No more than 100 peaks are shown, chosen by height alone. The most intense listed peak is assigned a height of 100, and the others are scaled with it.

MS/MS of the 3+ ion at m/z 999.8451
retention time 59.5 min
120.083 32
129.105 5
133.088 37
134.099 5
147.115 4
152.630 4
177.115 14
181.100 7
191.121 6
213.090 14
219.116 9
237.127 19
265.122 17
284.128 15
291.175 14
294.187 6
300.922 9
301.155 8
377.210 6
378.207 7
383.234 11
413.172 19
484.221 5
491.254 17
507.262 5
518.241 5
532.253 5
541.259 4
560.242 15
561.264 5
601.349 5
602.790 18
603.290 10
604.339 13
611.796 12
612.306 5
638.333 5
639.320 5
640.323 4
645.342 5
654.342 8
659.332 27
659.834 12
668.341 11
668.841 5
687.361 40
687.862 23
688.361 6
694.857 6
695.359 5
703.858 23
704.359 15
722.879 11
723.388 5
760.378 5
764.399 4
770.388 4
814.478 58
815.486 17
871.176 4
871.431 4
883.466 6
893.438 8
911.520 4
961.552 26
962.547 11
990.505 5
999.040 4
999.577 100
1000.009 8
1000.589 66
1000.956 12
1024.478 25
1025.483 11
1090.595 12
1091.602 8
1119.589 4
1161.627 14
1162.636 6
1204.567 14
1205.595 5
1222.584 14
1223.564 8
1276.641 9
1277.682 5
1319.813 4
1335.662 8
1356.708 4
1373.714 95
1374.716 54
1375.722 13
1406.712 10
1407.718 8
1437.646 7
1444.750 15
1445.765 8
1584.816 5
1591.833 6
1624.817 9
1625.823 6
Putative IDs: {"TYLEKEEMPTIAFAPDAEFPIINTEK": 0.99}
PTMs: none
Elemental formula: C137H209N29O44S
Calculated monoisotopic mass: 2996.4729 Da
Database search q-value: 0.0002
Measured neutral mass: 2996.513 Da
Order taken from the database: T1-Y2, E4-E6, P9-T10, P15-D16, P20-I21, T24-E25
Fragment assignments:
mz,ion
147.115,y1
377.210,y3
491.254,y4
604.339,y5
814.478,y7
961.552,y8
1090.595,y9
1161.627,y10
1373.714,y12
687.361,y12^2
1444.750,y13
722.879,y13^2
1591.833,y14
265.122,b2
378.207,b3
764.399,b6
893.438,b7
1024.478,b8
1222.584,b10
611.796,b10^2
1335.662,b11
668.341,b11^2
1406.712,b12
703.858,b12^2
1624.817,b14
129.105,y1-H2O
1204.567,b10-H2O
602.790,b10-H2O^2
659.332,b11-H2O^2
694.857,b12-H2O^2
237.127,a2
191.121,int(AF-CO)
213.090,int(PD)
219.116,int(AF)
284.128,int(APD)
383.234,int(PTIA)
413.172,int(PDAE)
560.242,int(PDAEF)
120.083,immonium F
603.290,b10-H2O^2 M+1
659.834,b11-H2O^2 M+1
668.841,b11^2 M+1
687.862,y12^2 M+1
688.361,y12^2 M+2
695.359,b12-H2O^2 M+1
704.359,b12^2 M+1
815.486,y7 M+1
962.547,y8 M+1
1025.483,b8 M+1
1091.602,y9 M+1
1162.636,y10 M+1
1374.716,y12 M+1
1375.722,y12 M+2
1407.718,b12 M+1
1445.765,y13 M+1
1625.823,b14 M+1

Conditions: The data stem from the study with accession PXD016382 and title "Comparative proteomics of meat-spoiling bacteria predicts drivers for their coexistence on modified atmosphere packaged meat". Sample conditions: material: bacterial cells; medium: meat simulation medium; time: exponential growth phase. Protease: trypsin. Run on Q Exactive HF-X, fragmented with HCD.